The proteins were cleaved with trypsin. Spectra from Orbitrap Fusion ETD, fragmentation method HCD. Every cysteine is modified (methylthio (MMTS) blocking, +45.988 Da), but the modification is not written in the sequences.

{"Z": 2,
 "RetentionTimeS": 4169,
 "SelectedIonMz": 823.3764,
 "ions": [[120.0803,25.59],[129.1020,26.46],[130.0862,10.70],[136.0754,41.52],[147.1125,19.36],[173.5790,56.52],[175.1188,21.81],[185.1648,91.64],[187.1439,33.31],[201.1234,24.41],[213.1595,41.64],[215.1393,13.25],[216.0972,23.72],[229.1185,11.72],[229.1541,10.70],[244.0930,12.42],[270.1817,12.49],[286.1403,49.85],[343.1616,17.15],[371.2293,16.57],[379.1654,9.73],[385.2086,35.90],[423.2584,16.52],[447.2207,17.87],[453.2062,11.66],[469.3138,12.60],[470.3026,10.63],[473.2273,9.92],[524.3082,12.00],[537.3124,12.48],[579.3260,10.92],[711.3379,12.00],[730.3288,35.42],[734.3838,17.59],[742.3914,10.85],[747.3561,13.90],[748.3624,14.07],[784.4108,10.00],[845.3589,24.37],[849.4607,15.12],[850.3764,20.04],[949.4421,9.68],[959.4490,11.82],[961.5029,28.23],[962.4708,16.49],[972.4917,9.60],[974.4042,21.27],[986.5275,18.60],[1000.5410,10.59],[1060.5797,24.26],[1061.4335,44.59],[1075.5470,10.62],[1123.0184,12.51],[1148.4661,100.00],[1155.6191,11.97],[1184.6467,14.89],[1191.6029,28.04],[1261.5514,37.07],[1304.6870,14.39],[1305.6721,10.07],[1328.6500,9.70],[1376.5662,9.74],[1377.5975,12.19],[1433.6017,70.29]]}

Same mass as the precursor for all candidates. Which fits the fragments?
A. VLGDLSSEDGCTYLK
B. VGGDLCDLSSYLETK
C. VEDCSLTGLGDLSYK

(A)
Series b and y, matched ions: 14 for A, 1 for B and 2 for C.

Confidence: near certain, 99%
Marked peaks:
| m/z | ion |
|---|---|
| 129.1020 | y1-H2O |
| 130.0862 | y1-NH3 |
| 136.0754 | imm. Y |
| 147.1125 | y1 |
| 185.1648 | a2 |
| 201.1234 | int LS |
| 213.1595 | b2 |
| 229.1185 | int DL |
| 270.1817 | b3 |
| 286.1403 | int LGD |
| 385.2086 | b4 |
| 423.2584 | y3 |
| 524.3082 | y4 |
| 730.3288 | y6 |
| 845.3589 | y7 |
| 974.4042 | y8 |
| 1061.4335 | y9 |
| 1148.4661 | y10 |
| 1261.5514 | y11 |
| 1376.5662 | y12 |
| 1433.6017 | y13 |